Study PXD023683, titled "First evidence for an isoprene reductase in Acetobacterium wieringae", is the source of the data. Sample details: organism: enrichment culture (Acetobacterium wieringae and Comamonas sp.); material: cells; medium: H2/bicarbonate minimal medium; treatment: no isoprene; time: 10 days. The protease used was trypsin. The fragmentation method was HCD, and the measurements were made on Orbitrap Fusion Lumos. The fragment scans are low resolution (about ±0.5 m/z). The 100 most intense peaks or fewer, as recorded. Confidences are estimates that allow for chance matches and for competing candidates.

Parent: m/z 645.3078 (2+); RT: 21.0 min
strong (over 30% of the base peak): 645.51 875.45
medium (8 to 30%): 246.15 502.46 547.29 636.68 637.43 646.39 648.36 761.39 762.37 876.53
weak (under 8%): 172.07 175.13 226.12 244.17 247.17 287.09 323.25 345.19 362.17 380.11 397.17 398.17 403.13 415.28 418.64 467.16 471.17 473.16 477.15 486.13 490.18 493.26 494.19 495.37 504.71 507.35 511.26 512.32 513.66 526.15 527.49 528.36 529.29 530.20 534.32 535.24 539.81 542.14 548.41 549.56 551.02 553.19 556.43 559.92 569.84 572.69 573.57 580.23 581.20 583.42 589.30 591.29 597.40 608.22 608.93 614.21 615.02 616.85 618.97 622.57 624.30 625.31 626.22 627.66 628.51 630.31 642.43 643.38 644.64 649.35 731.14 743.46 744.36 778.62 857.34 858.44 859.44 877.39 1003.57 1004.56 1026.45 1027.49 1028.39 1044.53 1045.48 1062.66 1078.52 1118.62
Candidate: GNDKNLTGEDAR (firm)
Modified residues: none | Elemental formula: C50H84N18O22 | Calculated monoisotopic mass: 1288.6008 Da | Matched intensity: 50% | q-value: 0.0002 | Stretches of unproven order: G1-N2, E9-D10
Peak labels:
- 172.07: b2
- 175.13: y1
- 246.15: y2
- 287.09: b3
- 397.17: b4-H2O
- 398.17: b4-NH3
- 415.28: b4
- 490.18: y4
- 502.46: y9(2+)
- 511.26: b5-H2O
- 512.32: b5-NH3
- 529.29: b5
- 547.29: y5
- 548.41: y5+i
- 559.92: y10(2+)
- 624.30: b6-H2O
- 625.31: b6-NH3
- 630.31: y6-H2O
- 636.68: parent-H2O(2+)
- 642.43: b6
- 643.38: b6+i
- 648.36: y6
- 649.35: y6+i
- 744.36: y7-NH3
- 761.39: y7
- 762.37: y7+i
- 858.44: y8-NH3
- 859.44: y8-NH3+i
- 875.45: y8
- 876.53: y8+i
- 1003.57: y9
- 1004.56: y9+i
- 1026.45: b10-H2O
- 1044.53: b10
- 1045.48: b10+i
- 1118.62: y10